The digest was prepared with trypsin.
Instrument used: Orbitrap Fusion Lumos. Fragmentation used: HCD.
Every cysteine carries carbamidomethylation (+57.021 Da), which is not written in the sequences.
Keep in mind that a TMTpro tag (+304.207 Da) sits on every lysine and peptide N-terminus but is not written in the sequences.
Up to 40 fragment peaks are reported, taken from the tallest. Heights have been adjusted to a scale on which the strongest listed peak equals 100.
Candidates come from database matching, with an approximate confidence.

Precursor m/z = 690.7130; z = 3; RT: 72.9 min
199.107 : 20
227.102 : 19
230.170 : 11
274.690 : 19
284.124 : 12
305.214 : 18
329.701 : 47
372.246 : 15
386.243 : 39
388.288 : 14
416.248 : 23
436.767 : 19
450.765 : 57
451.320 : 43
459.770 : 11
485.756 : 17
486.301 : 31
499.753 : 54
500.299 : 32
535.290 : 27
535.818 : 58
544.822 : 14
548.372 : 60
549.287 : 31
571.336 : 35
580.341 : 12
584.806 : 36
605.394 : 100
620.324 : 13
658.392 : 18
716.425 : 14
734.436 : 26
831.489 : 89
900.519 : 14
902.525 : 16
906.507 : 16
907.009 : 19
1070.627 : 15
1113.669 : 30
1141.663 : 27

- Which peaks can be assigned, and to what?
  605.394 is y3; 831.489 is y5; 548.372 is y2; 535.818 is b7-H3PO4(2+); 450.765 is b5-H3PO4(2+); 499.753 is b5(2+); 329.701 is b3-H3PO4(2+); 451.320 is y1; 386.243 is b4-H3PO4(2+); 584.806 is b7(2+); 571.336 is b8-H3PO4(2+); 500.299 is b6-H3PO4(2+); 549.287 is b6(2+); 1141.663 is b8-H3PO4; 734.436 is y4; 416.248 is y5(2+); 199.107 is internal-PE-CO; 274.690 is y2(2+); 227.102 is internal-PE; 658.392 is b3-H3PO4; 305.214 is whole tag; 902.525 is y6; 1070.627 is b7-H3PO4; 900.519 is b5-H3PO4; 716.425 is y4-H2O; 620.324 is b8(2+); 284.124 is internal-PEG

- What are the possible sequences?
  * RQS[Phospho]LEVAAPEGPK (confidence 99%)

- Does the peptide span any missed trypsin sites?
  1 left uncut: after R1.

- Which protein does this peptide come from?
  Epithelial-stromal interaction protein 1 (Epsti1, Q8VDI1), residues 37 to 49.

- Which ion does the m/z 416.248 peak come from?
  The ion y5(2+) gives the peak at m/z 416.248; it corresponds to the last 5 residues (PEGPK), charge 2+.

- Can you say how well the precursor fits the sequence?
  The calculated m/z comes out at 690.7129, for an error of +0.2 ppm.